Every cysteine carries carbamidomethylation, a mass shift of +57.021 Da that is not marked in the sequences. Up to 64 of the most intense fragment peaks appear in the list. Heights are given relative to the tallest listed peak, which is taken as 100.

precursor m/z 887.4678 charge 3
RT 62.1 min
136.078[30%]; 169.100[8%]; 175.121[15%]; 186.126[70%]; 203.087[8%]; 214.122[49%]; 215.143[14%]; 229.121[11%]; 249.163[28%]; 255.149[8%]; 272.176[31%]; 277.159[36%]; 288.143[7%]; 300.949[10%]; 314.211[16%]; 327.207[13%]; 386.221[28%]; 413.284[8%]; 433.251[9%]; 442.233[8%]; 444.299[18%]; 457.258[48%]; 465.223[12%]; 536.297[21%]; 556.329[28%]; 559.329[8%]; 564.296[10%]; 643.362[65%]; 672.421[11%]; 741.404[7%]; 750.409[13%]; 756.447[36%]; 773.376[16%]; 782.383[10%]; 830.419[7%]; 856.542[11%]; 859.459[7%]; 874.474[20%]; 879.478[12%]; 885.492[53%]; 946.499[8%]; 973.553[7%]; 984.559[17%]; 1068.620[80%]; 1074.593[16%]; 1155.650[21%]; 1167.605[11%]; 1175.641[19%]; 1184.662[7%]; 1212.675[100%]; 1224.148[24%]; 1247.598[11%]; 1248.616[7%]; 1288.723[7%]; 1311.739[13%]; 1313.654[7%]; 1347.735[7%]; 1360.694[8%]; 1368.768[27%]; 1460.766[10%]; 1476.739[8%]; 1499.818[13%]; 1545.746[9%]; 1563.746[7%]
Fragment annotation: 175.121 y1 +R, 272.176 y2 +P, 386.221 y3 +N, 457.258 y4 +A, 556.329 y5 +V, 643.362 y6 +S, 756.447 y7 +L, 885.492 y8 +E, 984.559 y9 +V, 1347.735 y12 +YSL, 1167.605 y20++, 1224.148 y21++ +I, 214.122 b2 +NV, 327.207 b3 +I, 442.233 b4 +D, 1313.654 b11, 1563.746 b13 +YS, 782.383 b13++, 255.149 y2-NH3, 1545.746 b13-H2O, 773.376 b13-H2O++, 186.126 a2, 229.121 internal ID, 249.163 internal YL-CO, 277.159 internal YL, 136.078 immonium Y
Ranking:
#1 NVIDYLELSHEYSLVELSVANPR	very strong
PTMs: none
Elemental formula: C119H186N30O39
Protein match: Potassium uptake protein (ktrC, A0A1D2LBG0)
Protein positions: 142-164
Protein's organism: Brochothrix thermosphacta
Precursor neutral mass: 2659.382 Da
Probable second peptide in the scan: TLVVIDDASVNAEISAR (2+, m/z 886.98): 215.143 b2, 314.211 b3, 413.284 b4, 1247.598 y12, 1360.694 y13

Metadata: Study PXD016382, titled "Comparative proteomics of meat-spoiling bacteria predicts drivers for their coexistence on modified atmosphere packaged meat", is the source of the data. Recorded for this sample: material: bacterial cells; medium: meat simulation medium; time: exponential growth phase. Cleavage enzyme: trypsin. The instrument was Q Exactive HF-X, and the fragmentation method was HCD.